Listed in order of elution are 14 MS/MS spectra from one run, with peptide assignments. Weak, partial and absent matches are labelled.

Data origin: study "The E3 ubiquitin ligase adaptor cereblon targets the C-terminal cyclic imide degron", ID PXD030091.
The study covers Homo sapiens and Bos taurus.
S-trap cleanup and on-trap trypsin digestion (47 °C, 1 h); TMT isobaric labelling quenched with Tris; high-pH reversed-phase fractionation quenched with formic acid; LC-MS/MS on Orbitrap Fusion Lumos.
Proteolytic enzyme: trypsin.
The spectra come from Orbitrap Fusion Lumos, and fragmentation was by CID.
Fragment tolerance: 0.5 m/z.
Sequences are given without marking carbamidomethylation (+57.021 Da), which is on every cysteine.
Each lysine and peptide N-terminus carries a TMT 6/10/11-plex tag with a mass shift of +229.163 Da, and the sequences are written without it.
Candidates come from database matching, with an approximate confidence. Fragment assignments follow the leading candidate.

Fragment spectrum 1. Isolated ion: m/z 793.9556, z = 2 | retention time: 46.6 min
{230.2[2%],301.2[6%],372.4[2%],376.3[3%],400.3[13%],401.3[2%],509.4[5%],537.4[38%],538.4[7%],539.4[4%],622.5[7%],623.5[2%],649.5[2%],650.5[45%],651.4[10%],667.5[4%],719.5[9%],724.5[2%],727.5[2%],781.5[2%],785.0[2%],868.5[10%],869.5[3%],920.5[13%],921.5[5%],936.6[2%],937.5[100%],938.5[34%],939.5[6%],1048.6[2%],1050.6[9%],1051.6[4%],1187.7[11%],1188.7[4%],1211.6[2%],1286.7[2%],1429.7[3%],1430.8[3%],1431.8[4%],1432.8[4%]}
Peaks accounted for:
937.5	y7
650.5	b4
537.4	b3
938.5	y7 isotope
920.5	b8 or y7-NH3
400.3	b2
1187.7	y9
868.5	y6
651.4	b4 isotope
1050.6	y8
719.5	b5
622.5	a4
538.4	b3 isotope
301.2	b1
509.4	a3
1188.7	y9 isotope
539.4	y2
1051.6	y8 isotope
667.5	y3
869.5	y6 isotope
376.3	y1
372.4	a2
781.5	y5
1211.6	b10
1286.7	y10
401.3	b2 isotope
649.5	y3-H2O
1048.6	b9
724.5	y4
ID: AVHLS(-h2o)SGGQYK
Chance of being right: 85%
Other candidates: nothing close
Taxon: Bos taurus
Residues the ladder does not order: none

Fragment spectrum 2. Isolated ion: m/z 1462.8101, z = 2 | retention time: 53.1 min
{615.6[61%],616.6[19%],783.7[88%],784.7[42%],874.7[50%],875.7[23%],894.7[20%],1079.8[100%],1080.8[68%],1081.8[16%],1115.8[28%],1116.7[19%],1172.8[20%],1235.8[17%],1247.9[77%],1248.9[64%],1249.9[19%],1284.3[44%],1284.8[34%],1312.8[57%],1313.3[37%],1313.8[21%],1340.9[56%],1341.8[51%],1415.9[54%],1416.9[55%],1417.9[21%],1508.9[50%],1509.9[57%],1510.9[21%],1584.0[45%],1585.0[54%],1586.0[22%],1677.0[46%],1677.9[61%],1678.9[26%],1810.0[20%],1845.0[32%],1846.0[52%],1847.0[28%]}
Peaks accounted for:
1079.8	y9
783.7	y6
1247.9	y11
1080.8	y9 isotope
1248.9	y11 isotope
615.6	y4
1509.9	b16 isotope
1340.9	b14
1416.9	y13 isotope
1415.9	y13
1585.0	y15 isotope
1341.8	b14 isotope
874.7	b8
1508.9	b16
1677.0	b18
1584.0	y15
784.7	y6 isotope
1845.0	b20
1115.8	b11
875.7	b8 isotope
894.7	y7-NH3
1172.8	b12
616.6	y4 isotope
1116.7	b11 isotope
ID: AGPPPGPAPGSGPAPAPAPAPAQPAPAAK as its M+1 isotope
Chance of being right: 80%
Other candidates: AGPPPGPAPGSGPAPAPAPAPAQ(deam)PAPAAK 5%
Taxon: Bos taurus

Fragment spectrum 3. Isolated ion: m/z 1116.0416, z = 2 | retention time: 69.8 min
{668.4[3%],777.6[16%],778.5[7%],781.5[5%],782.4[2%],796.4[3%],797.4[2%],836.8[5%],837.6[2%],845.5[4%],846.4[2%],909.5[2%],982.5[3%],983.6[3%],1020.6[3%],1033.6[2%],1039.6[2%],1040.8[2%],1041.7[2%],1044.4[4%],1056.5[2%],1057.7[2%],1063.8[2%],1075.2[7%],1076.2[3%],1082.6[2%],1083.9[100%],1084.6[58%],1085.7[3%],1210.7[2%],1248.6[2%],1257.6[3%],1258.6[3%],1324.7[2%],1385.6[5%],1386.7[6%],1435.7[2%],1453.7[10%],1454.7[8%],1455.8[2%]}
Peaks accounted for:
1386.7	b9 isotope
1385.6	b9
845.5	y7
982.5	b5
796.4	b4
1257.6	b8
1258.6	b8 isotope
983.6	b5 isotope
1039.6	b6
846.4	y7 isotope
1082.6	a7
797.4	b4 isotope
ID: HWNEWGAFQPQM(ox)QAVR as its M+1 isotope
Chance of being right: 50%
Other candidates: nothing close

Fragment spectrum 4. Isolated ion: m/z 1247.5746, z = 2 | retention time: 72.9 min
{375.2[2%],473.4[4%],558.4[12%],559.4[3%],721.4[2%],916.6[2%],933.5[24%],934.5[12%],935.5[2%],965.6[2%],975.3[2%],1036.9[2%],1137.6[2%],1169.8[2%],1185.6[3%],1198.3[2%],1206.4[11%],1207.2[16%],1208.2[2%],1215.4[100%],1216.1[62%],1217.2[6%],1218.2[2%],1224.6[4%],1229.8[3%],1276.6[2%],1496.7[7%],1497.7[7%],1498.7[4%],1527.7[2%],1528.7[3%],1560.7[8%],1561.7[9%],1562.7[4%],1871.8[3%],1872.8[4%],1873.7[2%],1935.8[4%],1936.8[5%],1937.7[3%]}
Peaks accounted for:
933.5	b6
934.5	b6 isotope
558.4	b3
1206.4	b8-H2O
1561.7	y12 isotope
1560.7	y12
1872.8	b13-NH3
1224.6	b8
473.4	y4-NH3
1935.8	y15
559.4	b3 isotope
1871.8	b13-H2O
375.2	y3
1873.7	b13-NH3 isotope
721.4	b4
ID: RGDYPDYQQWM(ox)GFNDSIR as its M+1 isotope
Chance of being right: 80%
Other candidates: nothing close

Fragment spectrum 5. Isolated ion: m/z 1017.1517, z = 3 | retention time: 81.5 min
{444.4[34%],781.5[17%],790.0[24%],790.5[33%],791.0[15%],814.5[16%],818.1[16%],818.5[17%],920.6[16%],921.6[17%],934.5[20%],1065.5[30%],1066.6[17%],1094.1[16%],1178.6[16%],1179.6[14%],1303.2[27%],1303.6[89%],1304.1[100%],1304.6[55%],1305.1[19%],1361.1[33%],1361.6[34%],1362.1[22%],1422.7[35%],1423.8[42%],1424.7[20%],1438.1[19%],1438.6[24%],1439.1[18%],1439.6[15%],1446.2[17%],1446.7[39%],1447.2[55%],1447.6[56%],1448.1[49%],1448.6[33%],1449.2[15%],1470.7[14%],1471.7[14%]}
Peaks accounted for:
1422.7	y11
444.4	b2
1065.5	b7
1303.2	y20 2+
790.0	y12 2+
934.5	b6
1438.1	b21 2+
1066.6	b7 isotope
1178.6	b8
920.6	y7
818.1	b18 3+
1179.6	b8 isotope
1471.7	b10 isotope
1470.7	b10
ID: VDSGCWMLYERPNYQGHQYFLR as its M+1 isotope
Chance of being right: 15%
Other candidates: VDSGCWMLYERPNYQ(deam)GHQYFLR 15%

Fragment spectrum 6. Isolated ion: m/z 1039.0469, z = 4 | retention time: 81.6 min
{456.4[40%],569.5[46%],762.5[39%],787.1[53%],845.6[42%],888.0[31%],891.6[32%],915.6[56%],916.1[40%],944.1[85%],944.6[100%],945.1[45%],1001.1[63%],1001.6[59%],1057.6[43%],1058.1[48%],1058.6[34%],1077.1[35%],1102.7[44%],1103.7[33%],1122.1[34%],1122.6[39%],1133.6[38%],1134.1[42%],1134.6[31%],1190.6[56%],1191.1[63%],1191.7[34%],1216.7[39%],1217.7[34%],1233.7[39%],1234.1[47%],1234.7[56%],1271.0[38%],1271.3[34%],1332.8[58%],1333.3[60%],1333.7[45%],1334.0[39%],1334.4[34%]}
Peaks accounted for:
1234.7	y18 2+
1190.6	y17 2+
569.5	b3
1057.6	y15 2+
1134.1	b17 2+
845.6	b5
456.4	b2
762.5	y5
1077.1	b16 2+
1122.1	y16 2+
1271.3	y29 3+
891.6	y6
ID: IIIFEQ(deam)ENFQGHSHELNGPCPNLKETGVEK
Chance of being right: 30%
Other candidates: IIIFEQEN(deam)FQGHSHELNGPCPNLKETGVEK 20%; IIIFEQENFQGHSHELN(deam)GPCPNLKETGVEK 20%; IIIFEQENFQ(deam)GHSHELNGPCPNLKETGVEK 10%

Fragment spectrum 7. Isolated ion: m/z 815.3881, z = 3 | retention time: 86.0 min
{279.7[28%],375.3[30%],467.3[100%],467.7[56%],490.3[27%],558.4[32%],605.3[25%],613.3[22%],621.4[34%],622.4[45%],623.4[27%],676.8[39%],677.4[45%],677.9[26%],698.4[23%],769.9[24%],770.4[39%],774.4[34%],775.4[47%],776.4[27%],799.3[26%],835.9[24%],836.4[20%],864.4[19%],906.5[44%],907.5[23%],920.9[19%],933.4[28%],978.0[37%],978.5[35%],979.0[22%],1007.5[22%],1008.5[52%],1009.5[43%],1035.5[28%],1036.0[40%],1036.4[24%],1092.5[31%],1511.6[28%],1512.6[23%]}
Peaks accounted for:
467.3	b6 2+
775.4	y7
906.5	y8
676.8	b9 2+
978.0	b14 2+
558.4	b3
1092.5	y9
375.3	y3
1035.5	b15 2+
933.4	b6
279.7	b3 2+
1511.6	y12
776.4	y7 isotope
490.3	y4
605.3	y5
769.9	b10 2+
835.9	b11 2+
1512.6	y12 isotope
907.5	y8 isotope
864.4	b12 2+
920.9	b13 2+
ID: RGDYPDYQQWMGLN(deam)DSIR
Chance of being right: 95%
Other candidates: nothing close
Residues the ladder does not order: R1-D3, Y4-D6, Y7-Q9, S16-R18

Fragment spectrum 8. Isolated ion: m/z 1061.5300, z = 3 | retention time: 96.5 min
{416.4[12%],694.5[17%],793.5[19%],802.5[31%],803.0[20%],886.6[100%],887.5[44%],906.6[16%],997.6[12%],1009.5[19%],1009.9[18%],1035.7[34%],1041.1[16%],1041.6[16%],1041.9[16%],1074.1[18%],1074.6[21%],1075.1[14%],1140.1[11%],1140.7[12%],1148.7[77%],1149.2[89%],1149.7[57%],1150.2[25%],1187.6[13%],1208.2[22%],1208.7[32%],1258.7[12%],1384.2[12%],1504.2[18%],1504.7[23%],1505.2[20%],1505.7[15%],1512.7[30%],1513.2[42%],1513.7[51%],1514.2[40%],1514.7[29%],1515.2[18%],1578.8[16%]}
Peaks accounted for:
886.6	y7
1148.7	b15 2+
887.5	y7 isotope
1035.7	b7
802.5	y12 2+
1504.7	b21 2+
793.5	b5
1074.1	y15 2+
694.5	b4
906.6	b6
1578.8	b10
1187.6	y9
416.4	b2
ID: GEMFVLEKGEYPRWDTWSSSYR as its M+1 isotope
Chance of being right: 90%
Other candidates: nothing close
Taxon: Bos taurus
Residues the ladder does not order: G1-E2, M3-F4, K8-E10, Y11-R13, W14-D15, T16-Y21

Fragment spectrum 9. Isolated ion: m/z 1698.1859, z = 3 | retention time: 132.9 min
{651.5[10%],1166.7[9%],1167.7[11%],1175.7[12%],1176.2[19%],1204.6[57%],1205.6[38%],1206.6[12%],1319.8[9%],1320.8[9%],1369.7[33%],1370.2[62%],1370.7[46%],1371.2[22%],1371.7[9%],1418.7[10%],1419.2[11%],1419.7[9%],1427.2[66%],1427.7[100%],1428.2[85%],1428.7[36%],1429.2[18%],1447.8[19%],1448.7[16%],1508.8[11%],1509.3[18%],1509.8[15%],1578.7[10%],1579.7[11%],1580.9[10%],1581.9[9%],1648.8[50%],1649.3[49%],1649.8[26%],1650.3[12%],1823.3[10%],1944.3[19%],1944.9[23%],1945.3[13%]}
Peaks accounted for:
1427.7	b19 2+
1370.2	b18 2+
1204.6	y9
1648.8	b23-H2O 2+
1205.6	y9 isotope
1944.9	b28 2+
1447.8	y11
1176.2	b15 2+
1509.3	b20 2+
1448.7	y11 isotope
1579.7	y12 isotope
1578.7	y12
1418.7	b19-H2O 2+
1823.3	b26 2+
651.5	y4
1320.8	b7 isotope
1319.8	b7
ID: ITIFEKEN(deam)FIGRQWEICDDYPSLQAMGWPNNEVGSMK as its M+1 isotope
Chance of being right: 40%
Other candidates: ITIFEKENFIGRQWEICDDYPSLQAMGWPNNEVGSMK as its M+2 isotope 35%; ITIFEKENFIGRQ(deam)WEICDDYPSLQAMGWPNNEVGSMK as its M+1 isotope 10%
Taxon: Bos taurus

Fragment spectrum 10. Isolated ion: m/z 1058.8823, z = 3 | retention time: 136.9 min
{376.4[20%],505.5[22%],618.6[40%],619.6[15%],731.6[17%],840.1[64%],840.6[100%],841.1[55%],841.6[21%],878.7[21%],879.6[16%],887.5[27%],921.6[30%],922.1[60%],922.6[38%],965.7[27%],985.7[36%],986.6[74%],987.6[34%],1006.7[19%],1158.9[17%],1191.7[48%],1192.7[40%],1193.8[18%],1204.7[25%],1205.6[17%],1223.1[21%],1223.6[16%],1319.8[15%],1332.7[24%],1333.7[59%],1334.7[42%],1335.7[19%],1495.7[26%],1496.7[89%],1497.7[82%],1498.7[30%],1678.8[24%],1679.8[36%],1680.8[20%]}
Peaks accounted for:
1496.7	b11
1497.7	b11 isotope
986.6	b7
840.1	y12 2+
1333.7	b10
1191.7	y8
1334.7	b10 isotope
618.6	y3
1192.7	y8 isotope
987.6	b7 isotope
921.6	y13 2+
887.5	b6
1204.7	b9
1678.8	y12
505.5	y2
878.7	y5
376.4	y1
1006.7	y6
731.6	y4
1205.6	b9 isotope
619.6	y3 isotope
1319.8	y9
ID: VEN(deam)GAWVAFEYPDFQGQQFILEK
Chance of being right: 85%
Other candidates: nothing close
Taxon: Bos taurus
Residues the ladder does not order: V1-W6, A8-F9, P12-F14, G16-Q17

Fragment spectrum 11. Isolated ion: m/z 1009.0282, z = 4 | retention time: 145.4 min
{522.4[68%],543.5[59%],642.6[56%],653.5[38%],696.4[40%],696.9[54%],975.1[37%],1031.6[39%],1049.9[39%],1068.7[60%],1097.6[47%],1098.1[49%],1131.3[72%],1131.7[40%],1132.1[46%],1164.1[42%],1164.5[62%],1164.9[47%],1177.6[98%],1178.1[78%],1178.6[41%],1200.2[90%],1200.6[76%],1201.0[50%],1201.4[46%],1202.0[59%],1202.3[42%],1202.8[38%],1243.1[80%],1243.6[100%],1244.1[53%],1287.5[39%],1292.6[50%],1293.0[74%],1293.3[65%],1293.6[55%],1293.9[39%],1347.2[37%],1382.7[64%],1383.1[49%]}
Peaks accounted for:
1382.7	y21 2+
1164.5	y28 3+
1068.7	y25 3+
543.5	b3
642.6	b4
1347.2	y20 2+
ID: SIIVTSGPWVAFEQ(deam)SNFRGEMFVLEKGEYPR
Chance of being right: 25%
Other candidates: SIIVTSGPWVAFEQSN(deam)FRGEMFVLEKGEYPR 20%; SIIVTSGPWVAFEQSNFRGEMFVLEKGEYPR as its M+1 isotope 10%

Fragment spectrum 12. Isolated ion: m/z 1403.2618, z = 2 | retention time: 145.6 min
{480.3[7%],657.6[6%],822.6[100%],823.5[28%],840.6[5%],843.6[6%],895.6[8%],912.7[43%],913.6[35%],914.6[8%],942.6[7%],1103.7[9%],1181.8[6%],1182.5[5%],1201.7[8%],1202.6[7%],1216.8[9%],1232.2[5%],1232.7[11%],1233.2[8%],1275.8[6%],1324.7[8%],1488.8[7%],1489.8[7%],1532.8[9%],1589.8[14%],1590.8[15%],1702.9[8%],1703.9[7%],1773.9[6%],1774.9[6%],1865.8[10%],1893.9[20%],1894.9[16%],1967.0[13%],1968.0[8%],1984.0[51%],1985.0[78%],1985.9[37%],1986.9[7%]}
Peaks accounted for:
822.6	b6
1984.0	y20
912.7	y9
823.5	b6 isotope
1893.9	b17
1894.9	b17 isotope
1590.8	y16 isotope
1589.8	y16
1967.0	y20-NH3
1103.7	b9
1216.8	b10
1968.0	y20-NH3 isotope
1201.7	y12
1702.9	y17
895.6	y9-NH3
1202.6	y12 isotope
1488.8	y15
1703.9	y17 isotope
1489.8	y15 isotope
1773.9	y18
1774.9	y18 isotope
1232.2	y25 2+
ID: IPADVD(-h2o)PLAITSSLSSDGVLTVNGPR
Chance of being right: 20%
Other candidates: IPAD(-h2o)VDPLAITSSLSSDGVLTVNGPR 20%

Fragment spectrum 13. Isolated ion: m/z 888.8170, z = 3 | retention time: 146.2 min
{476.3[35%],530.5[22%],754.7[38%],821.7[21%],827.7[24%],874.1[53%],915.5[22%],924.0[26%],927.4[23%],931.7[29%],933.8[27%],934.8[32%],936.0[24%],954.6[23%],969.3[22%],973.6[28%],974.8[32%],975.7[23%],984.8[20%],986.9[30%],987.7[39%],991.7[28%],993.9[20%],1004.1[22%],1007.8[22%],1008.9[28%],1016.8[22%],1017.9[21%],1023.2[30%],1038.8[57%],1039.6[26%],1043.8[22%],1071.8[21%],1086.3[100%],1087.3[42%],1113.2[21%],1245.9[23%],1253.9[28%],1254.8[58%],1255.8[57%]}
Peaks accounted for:
1038.8	y16 2+
754.7	y11 2+
476.3	b2
986.9	b13 2+
1245.9	b18 2+
915.5	b6-H2O
1043.8	b14 2+
821.7	y7
ID: MDLESQIE(-h2o)SLKEELGFLSR
Chance of being right: 30%
Other candidates: MDLES(-h2o)QIESLKEELGFLSR 15%; MDLE(-h2o)SQIESLKEELGFLSR 15%; MDLESQIESLKEE(-h2o)LGFLSR 10%

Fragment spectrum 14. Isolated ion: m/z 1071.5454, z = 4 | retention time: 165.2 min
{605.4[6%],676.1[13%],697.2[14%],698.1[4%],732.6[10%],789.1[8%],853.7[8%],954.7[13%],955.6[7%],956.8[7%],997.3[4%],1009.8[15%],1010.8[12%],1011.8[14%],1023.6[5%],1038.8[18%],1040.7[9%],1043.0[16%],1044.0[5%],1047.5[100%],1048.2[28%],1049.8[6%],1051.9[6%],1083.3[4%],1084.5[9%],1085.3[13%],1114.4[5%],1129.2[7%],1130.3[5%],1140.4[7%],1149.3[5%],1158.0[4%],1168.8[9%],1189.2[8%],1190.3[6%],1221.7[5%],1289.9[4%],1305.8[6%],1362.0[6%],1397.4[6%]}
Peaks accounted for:
1047.5	prec-H3PO4 4+
1009.8	y18-H3PO4 2+ or y17 2+
697.2	y11 2+
954.7	b14 2+
676.1	b9 2+
732.6	b10 2+
1084.5	b7 or b16 2+
1168.8	b18 2+
853.7	b12 2+
789.1	b11 2+
1362.0	y24-H3PO4 2+
1397.4	b23-H3PO4 2+
605.4	b3
1083.3	y19-H3PO4 2+
1289.9	y22 2+
ID: LFDQFFGEHLLESDLFPASTSLS(ph)PFYLRPPSFLR
Chance of being right: 40%
Other candidates: LFDQFFGEHLLESDLFPASTSLSPFYLRPPS(ph)FLR 5%; LFDQFFGEHLLESDLFPASTSLSPFY(ph)LRPPSFLR 5%; LFDQFFGEHLLESDLFPASTS(ph)LSPFYLRPPSFLR 5%